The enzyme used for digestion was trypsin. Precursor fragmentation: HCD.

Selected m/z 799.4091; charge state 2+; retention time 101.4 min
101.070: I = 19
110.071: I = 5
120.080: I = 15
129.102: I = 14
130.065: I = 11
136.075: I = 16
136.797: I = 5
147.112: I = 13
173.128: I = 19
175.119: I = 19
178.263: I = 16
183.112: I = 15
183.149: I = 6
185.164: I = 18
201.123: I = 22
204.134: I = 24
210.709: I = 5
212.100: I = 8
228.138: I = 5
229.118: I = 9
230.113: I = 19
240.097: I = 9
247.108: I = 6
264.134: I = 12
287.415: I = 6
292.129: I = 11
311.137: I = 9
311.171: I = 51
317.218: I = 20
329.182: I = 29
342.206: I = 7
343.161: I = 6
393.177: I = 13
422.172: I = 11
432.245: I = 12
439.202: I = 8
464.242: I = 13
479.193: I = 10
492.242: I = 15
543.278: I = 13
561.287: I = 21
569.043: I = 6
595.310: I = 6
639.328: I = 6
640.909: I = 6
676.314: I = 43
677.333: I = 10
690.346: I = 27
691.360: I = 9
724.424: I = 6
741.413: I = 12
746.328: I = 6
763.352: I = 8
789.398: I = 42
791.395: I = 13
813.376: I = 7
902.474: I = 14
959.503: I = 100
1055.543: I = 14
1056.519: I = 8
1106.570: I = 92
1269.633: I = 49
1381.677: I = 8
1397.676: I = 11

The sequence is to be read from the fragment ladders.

In neutral form, the 2+ precursor at m/z 799.4091 has a mass of 1596.804 Da.

y-ion series, C-terminus onward, starting at 19.018 (water plus a proton):
y1 147.112: +128.094 = K
y2 204.134: +57.022 = G
y3 317.218: +113.084 = L/I
y4 432.245: +115.027 = D
y5 561.287: +129.042 = E
y6 676.314: +115.027 = a gap consistent with D
y7 789.398: +113.084 = L/I
y8 902.474: +113.076 = L/I
y9 959.503: +57.029 = G
y10 1106.570: +147.067 = F
y11 1269.633: +163.063 = Y
Last y ion to MH+: 328.18 = a gap, left open

b ions: N-terminus first, starting mass one proton (1.007):
b2 201.123: +200.116 = possibly L/I + S, or T + V
b3 329.182: +128.059 = Q
b4 492.242: +163.060 = Y

These singly charged ions give only part of the sequence: (200.116 Da)QYFGLL(115.027 Da)EDLGK. Mass does not tell L from I, so L stands for either.

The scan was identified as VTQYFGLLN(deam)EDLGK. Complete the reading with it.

- VT: calculated 200.116, observed 200.116
- N(deam): calculated 115.027, observed 115.027
Calculated mass 1596.804 Da; observed 1596.804 Da.

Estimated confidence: very strong
Annotated peaks:
959.503 y_9
1106.570 y_10
311.171 b_3-H2O
1269.633 y_11
676.314 y_6
789.398 y_7
329.182 b_3
690.346 y_12-H2O++
204.134 y_2
201.123 b_2
561.287 y_5
317.218 y_3
173.128 a_2
230.113 int TQ
101.070 Q immonium
136.075 Y immonium
492.242 b_4
120.080 F immonium
183.112 b_2-H2O
902.474 y_8
129.102 y_1-H2O
147.112 y_1
393.177 int TQY
543.278 y_5-H2O
432.245 y_4
264.134 int QY-CO
292.129 int QY
229.118 int LN(deam)
311.137 int YF
212.100 int TQ-H2O